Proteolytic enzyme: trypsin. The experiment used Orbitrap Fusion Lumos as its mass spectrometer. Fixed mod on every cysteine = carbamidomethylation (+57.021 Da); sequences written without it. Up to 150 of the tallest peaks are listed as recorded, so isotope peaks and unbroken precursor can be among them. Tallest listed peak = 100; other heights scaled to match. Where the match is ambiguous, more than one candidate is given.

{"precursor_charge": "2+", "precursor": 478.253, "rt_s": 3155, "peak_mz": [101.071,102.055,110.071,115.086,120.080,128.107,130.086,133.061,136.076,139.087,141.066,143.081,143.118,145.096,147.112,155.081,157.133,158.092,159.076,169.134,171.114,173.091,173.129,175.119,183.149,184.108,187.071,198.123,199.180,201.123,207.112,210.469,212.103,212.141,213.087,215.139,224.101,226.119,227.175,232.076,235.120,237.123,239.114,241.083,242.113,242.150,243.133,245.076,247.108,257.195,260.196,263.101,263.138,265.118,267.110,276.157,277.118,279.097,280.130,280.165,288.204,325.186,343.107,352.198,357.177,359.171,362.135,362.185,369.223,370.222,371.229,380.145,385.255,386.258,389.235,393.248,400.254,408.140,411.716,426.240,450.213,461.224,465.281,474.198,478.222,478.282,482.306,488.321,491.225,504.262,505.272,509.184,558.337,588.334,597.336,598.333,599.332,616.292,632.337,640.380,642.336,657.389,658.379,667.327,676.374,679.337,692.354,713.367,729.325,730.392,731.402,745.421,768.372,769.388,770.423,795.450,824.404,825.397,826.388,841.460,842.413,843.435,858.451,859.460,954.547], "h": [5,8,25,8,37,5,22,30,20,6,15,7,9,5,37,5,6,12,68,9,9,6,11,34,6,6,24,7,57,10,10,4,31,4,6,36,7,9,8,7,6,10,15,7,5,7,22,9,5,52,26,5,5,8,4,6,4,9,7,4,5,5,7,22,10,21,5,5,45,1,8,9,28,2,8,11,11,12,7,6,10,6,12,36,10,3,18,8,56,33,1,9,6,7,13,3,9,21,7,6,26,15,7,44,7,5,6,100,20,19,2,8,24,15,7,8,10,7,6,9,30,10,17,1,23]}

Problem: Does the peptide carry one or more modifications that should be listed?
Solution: Negative.

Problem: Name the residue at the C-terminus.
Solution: Arginine (R)

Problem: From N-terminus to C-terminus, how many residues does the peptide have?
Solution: Residue count: 8.

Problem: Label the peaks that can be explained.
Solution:
m/z 102.055: imm(E)
m/z 158.092: y1-NH3
m/z 175.119: y1
m/z 215.139: a2
m/z 243.133: b2
m/z 352.198: y3-NH3
m/z 369.223: y3
m/z 465.281: y4-NH3
m/z 474.198: b4
m/z 482.306: y4
m/z 642.336: y5
m/z 713.367: y6
m/z 824.404: y7-H2O
m/z 825.397: y7-NH3
m/z 842.413: y7

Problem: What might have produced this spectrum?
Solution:
  LEACLPPR - 0.99

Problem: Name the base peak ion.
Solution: The peak at m/z 713.367 is y6: the last 6 residues (ACLPPR), charge 1+.

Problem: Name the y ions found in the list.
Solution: y1, y3, y4, y5, y6 and y7.